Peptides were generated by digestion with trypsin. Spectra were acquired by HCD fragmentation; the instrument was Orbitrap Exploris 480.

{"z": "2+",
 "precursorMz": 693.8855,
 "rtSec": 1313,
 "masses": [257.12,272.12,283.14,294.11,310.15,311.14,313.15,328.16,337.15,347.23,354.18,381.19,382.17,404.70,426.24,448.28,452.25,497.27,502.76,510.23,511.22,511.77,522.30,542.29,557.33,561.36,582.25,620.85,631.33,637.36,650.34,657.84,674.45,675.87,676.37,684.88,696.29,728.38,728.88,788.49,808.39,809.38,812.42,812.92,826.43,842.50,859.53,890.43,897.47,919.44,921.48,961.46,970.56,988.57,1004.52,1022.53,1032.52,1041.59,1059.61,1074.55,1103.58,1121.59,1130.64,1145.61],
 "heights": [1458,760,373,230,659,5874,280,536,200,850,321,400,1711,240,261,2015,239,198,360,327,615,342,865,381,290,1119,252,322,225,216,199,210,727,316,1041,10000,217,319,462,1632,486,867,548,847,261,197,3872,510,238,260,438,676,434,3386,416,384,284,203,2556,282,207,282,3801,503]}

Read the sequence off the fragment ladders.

Converting the precursor at m/z 693.8855 (2+) to neutral mass gives 1385.756 Da.

Starting from water plus a proton (19.018), the y series reads from the C-terminus:
y(n) 347.23: +328.21 = an unresolved gap
y(n) 448.28: +101.05 = T
y(n) 561.36: +113.08 = L/I
y(n) 674.45: +113.09 = L/I
y(n) 788.49: +114.04 = N
y(n) 859.53: +71.04 = A
y(n) 988.57: +129.04 = E
y(n) 1059.61: +71.04 = A
y(n) 1130.64: +71.03 = A
Difference between MH+ and the last y ion: 256.12 = possibly Q + Q

b series, reading in from the N-terminus, initial value a proton (1.007):
b2 257.12: +256.11 = possibly Q + Q
b3 328.16: +71.04 = A

These steps get as far as [256.11 Da]AAEANLLT[328.21 Da], leaving the gaps open. Mass does not tell L from I, so L stands for either.

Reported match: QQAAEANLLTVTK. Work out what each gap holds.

QQ accounts for the 256.11 gap (calc. 256.117).
VTK accounts for the 328.21 gap (calc. 328.211).
The peptide's calculated mass is 1385.751 Da.

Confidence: 99%
Peak annotations:
257.12	b2
272.12	internal-AAE
310.15	b3-H2O
311.14	b3-NH3
328.16	b3
347.23	y3
381.19	b4-H2O
382.17	b4-NH3
448.28	y4
510.23	b5-H2O
511.22	b5-NH3
561.36	y5
582.25	b6-NH3
620.85	y12-H2O^2
674.45	y6
684.88	parent-H2O^2
696.29	b7-NH3
788.49	y7
808.39	b8-H2O
809.38	b8-NH3
842.50	y8-NH3
859.53	y8
921.48	b9-H2O
970.56	y9-H2O
988.57	y9
1022.53	b10-H2O
1041.59	y10-H2O
1059.61	y10
1121.59	b11-H2O
1130.64	y11